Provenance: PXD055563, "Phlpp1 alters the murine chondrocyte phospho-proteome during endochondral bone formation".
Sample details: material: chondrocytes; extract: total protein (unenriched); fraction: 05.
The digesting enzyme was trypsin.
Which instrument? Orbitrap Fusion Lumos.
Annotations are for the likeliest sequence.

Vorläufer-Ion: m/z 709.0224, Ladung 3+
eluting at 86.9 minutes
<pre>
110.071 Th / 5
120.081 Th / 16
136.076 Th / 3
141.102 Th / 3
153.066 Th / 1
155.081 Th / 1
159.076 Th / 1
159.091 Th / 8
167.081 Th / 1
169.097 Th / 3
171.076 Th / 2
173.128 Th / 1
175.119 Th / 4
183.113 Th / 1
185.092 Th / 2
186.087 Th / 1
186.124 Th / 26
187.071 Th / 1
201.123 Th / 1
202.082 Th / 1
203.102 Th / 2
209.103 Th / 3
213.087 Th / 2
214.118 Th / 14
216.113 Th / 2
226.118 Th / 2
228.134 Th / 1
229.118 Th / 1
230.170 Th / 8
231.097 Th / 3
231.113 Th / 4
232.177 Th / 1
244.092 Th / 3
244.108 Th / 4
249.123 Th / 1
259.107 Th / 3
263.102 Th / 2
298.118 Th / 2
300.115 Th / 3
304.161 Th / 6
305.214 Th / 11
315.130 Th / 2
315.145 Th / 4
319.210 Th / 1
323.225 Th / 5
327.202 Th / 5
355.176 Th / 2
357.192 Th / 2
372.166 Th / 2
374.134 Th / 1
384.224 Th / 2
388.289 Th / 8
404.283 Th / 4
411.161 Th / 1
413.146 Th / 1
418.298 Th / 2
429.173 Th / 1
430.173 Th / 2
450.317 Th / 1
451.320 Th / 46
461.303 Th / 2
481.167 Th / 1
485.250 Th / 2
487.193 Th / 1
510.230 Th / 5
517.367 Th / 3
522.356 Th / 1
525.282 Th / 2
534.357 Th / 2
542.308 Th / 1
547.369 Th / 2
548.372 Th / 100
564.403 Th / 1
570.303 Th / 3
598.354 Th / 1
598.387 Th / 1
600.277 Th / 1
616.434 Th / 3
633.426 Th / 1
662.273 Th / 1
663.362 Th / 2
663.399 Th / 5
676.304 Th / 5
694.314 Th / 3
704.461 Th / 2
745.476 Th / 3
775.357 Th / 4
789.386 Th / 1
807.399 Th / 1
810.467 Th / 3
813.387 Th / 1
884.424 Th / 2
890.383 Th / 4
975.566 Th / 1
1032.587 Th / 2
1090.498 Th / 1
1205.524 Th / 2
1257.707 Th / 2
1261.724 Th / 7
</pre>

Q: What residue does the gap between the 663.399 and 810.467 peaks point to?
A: The gap comes to 147.068. The residue that fits is phenylalanine (F), residue mass 147.068.

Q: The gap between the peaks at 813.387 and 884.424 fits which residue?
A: The residue matching the gap of 71.037 is alanine (A), residue mass 71.037.

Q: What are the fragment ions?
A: 451.32 is y1 +K(tmtpro) | 548.37 is y2 +P | 663.40 is y3 +D | 810.47 is y4 +F | 214.12 is b2 +NV | 327.20 is b3 +L | 384.22 is b4 +G | 570.30 is b5 +W | 813.39 is b7 +QD | 884.42 is b8 +A | 186.12 is a2 | 542.31 is a5 | 159.08 is int(DA-CO) | 185.09 is int(DP-CO) | 186.09 is int(AN) | 187.07 is int(DA) | 202.08 is int(NS) | 203.10 is int(TE-CO) | 213.09 is int(DP) | 216.11 is int(GW-CO) | 231.10 is int(TE) | 244.09 is int(QD) | 244.11 is int(GW) | 263.10 is int(FD) | 315.13 is int(QDA) | 315.15 is int(WQ) | 357.19 is int(LGW) | 372.17 is int(GWQ) | 429.17 is int(QDAN) | 430.17 is int(WQD) | 485.25 is int(LGWQ) | 487.19 is int(GWQD) | 120.08 is imm. F | 159.09 is imm. W | 305.21 is tag ion

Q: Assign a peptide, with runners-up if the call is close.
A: NVLGWQDANSTEFDPK(tmtpro)
Certainty: confident, 99%

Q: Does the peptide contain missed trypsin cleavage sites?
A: No missed sites.

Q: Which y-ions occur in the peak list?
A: y1, y2, y3 and y4.

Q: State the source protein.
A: CTP synthase 1 (Ctps1, P70698), residues 412 to 427.

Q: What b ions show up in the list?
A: b2, b3, b4, b5, b7 and b8.